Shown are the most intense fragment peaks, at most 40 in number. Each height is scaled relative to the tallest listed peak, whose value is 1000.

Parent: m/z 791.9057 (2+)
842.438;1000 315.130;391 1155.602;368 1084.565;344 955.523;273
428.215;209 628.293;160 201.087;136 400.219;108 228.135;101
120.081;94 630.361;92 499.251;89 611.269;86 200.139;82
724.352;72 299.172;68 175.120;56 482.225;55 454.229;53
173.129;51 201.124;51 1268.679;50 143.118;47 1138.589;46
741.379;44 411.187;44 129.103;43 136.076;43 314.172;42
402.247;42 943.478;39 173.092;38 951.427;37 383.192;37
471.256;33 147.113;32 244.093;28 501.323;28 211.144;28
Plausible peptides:
1. AENLAEIPDEVLNR (prob. 0.99)
Formula: C67H111N19O25
Precursor error: -1.9 ppm
Explained intensity: 87%
Bond coverage: 9 of 13
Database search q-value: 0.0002
Source protein: Uncharacterized protein (WBGene00096231, A0A8R1Y9X9)
Protein's organism: Pristionchus pacificus
Order taken from the database: A1-E2, P8-D9, E10-V11, L12-N13
Ions assigned:
m/z 175.120: y1
m/z 402.247: y3
m/z 630.361: y5
m/z 842.438: y7
m/z 955.523: y8
m/z 1084.565: y9
m/z 1155.602: y10
m/z 1268.679: y11
m/z 201.087: b2
m/z 315.130: b3
m/z 428.215: b4
m/z 499.251: b5
m/z 628.293: b6
m/z 741.379: b7
m/z 411.187: b4-17
m/z 482.225: b5-17
m/z 611.269: b6-17
m/z 724.352: b7-17
m/z 173.092: a2
m/z 400.219: a4
m/z 471.256: a5
m/z 200.139: int NL-28
m/z 211.144: int IP
m/z 228.135: int NL
m/z 244.093: int EN
m/z 299.172: int NLA
m/z 314.172: int LAE

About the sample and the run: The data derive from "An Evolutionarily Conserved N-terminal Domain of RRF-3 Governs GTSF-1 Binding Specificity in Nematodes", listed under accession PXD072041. The study covers Caenorhabditis briggsae and Pristionchus pacificus. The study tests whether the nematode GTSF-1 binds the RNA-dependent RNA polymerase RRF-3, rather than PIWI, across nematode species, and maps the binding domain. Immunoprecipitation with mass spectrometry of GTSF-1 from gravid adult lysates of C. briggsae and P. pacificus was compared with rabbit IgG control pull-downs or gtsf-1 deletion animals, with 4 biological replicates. The sample: material: whole animals (gravid adults); genotype: wild type; treatment: IgG control (rabbit IgG); time: adult; extract: immunoprecipitation. The peptides come from proteins digested with trypsin. The instrument was Q Exactive Plus, and the fragmentation method was HCD.